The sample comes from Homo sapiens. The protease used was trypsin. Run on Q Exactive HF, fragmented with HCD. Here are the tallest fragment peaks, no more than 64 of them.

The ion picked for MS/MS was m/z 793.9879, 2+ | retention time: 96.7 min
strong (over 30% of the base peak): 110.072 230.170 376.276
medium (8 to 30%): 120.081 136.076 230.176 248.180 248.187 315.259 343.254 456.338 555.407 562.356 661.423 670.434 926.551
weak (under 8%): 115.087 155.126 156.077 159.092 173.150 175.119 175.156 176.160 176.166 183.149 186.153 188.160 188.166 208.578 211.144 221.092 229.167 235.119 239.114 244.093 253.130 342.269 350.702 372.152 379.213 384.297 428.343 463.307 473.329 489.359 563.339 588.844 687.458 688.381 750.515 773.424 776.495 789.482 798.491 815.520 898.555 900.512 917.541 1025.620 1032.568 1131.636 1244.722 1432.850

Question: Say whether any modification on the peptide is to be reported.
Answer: Yes, a TMT 6/10/11-plex tag on the N-terminus and a TMT 6/10/11-plex tag on K9.

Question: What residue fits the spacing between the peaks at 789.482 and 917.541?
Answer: A residue mass of 128.059, that of glutamine (Q), matches the observed gap of 128.059.

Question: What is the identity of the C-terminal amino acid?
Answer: K, lysine.

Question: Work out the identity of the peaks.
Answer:
376.276 → y1
562.356 → y2
661.423 → y3
789.482 → y4
917.541 → y5
1032.568 → y6
1131.636 → y7
1244.722 → y8
343.254 → b1
456.338 → b2
555.407 → b3
670.434 → b4
798.491 → b5
926.551 → b6
1025.620 → b7
900.512 → y5-17
315.259 → a1
428.343 → a2
898.555 → a6
372.152 → int(DQQ)
159.092 → imm(W)
230.170 → intact tag

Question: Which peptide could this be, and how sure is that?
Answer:
- [TMT6plex]-ILVDQQVWK[TMT6plex] (prob. 99%)

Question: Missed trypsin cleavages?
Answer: There are none.

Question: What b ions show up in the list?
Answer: b1, b2, b3, b4, b5, b6 and b7.